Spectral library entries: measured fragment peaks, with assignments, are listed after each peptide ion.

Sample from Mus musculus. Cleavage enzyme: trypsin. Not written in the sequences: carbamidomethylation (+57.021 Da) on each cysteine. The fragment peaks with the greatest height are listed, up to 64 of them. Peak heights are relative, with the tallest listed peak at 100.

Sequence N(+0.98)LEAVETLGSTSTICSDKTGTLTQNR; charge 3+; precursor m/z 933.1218
129.102 <9>
136.075 <7>
155.117 <5>
175.119 <9> y1
183.113 <10>
200.139 <15>
201.089 <13> internal EA
201.123 <53> a2
204.086 <7>
228.134 <13>
229.118 <32> b2
243.133 <6> internal LE
300.155 <8> internal EAV
314.168 <5> internal LEA
330.165 <9> a3
357.176 <10>
358.161 <25> b3
383.194 <11>
401.203 <11> a4
411.186 <7> b4-H2O
428.215 <6>
429.197 <42> b4
483.246 <6>
500.273 <9> a5
512.237 <6>
518.266 <10> y4
528.269 <17> b5
529.264 <7>
631.351 <6> y5
690.832 <6> y12 2+
740.350 <8> b7-H2O
745.337 <8>
758.359 <6> b7
789.423 <17> y7
797.891 <6> y14 2+
841.409 <10> y15 2+
853.423 <7> b8-H2O
889.436 <6>
890.466 <20> y8
891.937 <15> y16 2+
911.449 <11>
935.449 <22> y17 2+
954.956 <6> y18-H2O 2+
955.462 <9> y18-NH3 2+
963.962 <100> y18 2+
1018.565 <16> y9
1020.502 <30> y19 2+
1059.500 <9>
1062.019 <5> y20-H2O 2+
1071.025 <40> y20 2+
1117.541 <6>
1126.540 <20> y21-H2O 2+
1133.584 <6> y10
1135.556 <53> y21 2+
1136.516 <17>
1143.603 <5>
1176.575 <6> y22-NH3 2+
1185.089 <23> y22 2+
1186.067 <10>
1220.613 <32> y11
1285.620 <11>
1380.647 <30> y12
1493.731 <10> y13
1594.786 <7> y14
Match confidence: 95%